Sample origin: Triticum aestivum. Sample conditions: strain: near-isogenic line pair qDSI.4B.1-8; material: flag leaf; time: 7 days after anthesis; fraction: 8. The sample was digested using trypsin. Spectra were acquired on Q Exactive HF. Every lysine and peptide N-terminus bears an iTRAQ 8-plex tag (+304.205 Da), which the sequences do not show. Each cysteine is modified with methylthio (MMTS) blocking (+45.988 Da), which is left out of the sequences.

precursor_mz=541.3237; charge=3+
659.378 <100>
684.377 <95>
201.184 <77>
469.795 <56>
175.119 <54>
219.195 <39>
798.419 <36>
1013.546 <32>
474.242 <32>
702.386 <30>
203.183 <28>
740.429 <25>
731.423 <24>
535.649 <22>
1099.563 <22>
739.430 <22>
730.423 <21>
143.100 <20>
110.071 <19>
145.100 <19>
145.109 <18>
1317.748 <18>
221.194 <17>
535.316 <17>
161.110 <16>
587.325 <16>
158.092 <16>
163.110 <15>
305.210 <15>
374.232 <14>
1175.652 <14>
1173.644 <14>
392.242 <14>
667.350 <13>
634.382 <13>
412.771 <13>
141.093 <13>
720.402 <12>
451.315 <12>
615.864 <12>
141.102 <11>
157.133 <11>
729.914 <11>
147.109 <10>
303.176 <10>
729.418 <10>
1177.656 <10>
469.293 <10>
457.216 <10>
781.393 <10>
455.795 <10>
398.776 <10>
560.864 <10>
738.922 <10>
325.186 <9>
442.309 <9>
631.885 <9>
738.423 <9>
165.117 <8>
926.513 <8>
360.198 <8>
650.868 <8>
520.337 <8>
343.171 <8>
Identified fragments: 175.119 is y1 +R, 360.198 is y3 +NA, 474.242 is y4 +N, 587.325 is y5 +L, 684.377 is y6 +P, 798.419 is y7 +N, 615.864 is y8²⁺ +K, 392.242 is b1 +S, 412.771 is b2²⁺ +K, 469.795 is b3²⁺ +N, 631.885 is b6²⁺ +PLN, 158.092 is y1-NH3, 343.171 is y3-NH3, 457.216 is y4-NH3, 667.350 is y6-NH3, 781.393 is y7-NH3, 535.316 is precursor-H2O³⁺, 535.649 is precursor-NH3³⁺, 325.186 is internal-NPL, 305.210 is cleaved tag
Leading candidate: SKNPLNNAR (99%)
PTMs: only the fixed ones | Chemical formula: C55[13C]14H120N22[15N]2O20 | Calculated mass: 1620.9521 Da | Error: -1.7 ppm | Explained intensity: 36% | Observed mass: 1620.949 Da | Residues whose order the peaks leave open: N7-A8